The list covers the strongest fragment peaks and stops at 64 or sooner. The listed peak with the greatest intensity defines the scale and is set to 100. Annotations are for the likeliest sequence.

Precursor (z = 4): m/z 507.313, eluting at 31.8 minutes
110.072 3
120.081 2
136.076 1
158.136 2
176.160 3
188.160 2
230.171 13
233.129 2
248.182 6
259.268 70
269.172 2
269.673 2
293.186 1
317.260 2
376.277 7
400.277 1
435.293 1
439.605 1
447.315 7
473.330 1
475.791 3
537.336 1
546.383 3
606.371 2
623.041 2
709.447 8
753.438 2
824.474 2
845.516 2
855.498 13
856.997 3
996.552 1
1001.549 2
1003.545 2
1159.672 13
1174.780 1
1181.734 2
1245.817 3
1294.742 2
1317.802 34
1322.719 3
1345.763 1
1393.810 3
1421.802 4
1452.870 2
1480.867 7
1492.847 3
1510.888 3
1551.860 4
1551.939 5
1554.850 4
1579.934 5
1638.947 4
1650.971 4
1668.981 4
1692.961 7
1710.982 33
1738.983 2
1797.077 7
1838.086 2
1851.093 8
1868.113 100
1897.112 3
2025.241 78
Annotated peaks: 1317.802 = b5 | 230.171 = cleaved tag | 709.447 = y4 | 1480.867 = b6 | 376.277 = y1 | 447.315 = y2 | 1551.939 = a7 | 1579.934 = b7 | 1650.971 = b8 | 546.383 = y3 | 1452.870 = a6 | 824.474 = y5 | 845.516 = b3 | 1181.734 = y6 | 136.076 = Y immonium
Best candidate: (+229.16)-EK(+229.16)EK(+229.16)DYVAK(+229.16)
Match confidence: secure, 99%
Other possibilities: none close
Modifications: a TMT 6/10/11-plex tag on the N-terminus, a TMT 6/10/11-plex tag on K2, a TMT 6/10/11-plex tag on K4 and a TMT 6/10/11-plex tag on K9
Molecular formula: C81[13C]16H160N16[15N]4O25
Calculated monoisotopic mass: 2025.2282 Da
Matched intensity: 19%
Backbone bonds with an ion: 6 of 8
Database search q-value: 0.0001
From protein: Valine--tRNA ligase (valS, Q05873)
Position in protein: 859-867
Species: Bacillus subtilis
Precursor neutral mass: 2025.223 Da

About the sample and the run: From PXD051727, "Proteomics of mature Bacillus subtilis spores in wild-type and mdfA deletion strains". Biological source: Bacillus subtilis PY79. Sample conditions: strain: PY79; material: mature spores; extract: high pH reversed-phase peptide fraction; fraction: 4. The digestion used trypsin. Instrument | Orbitrap Fusion.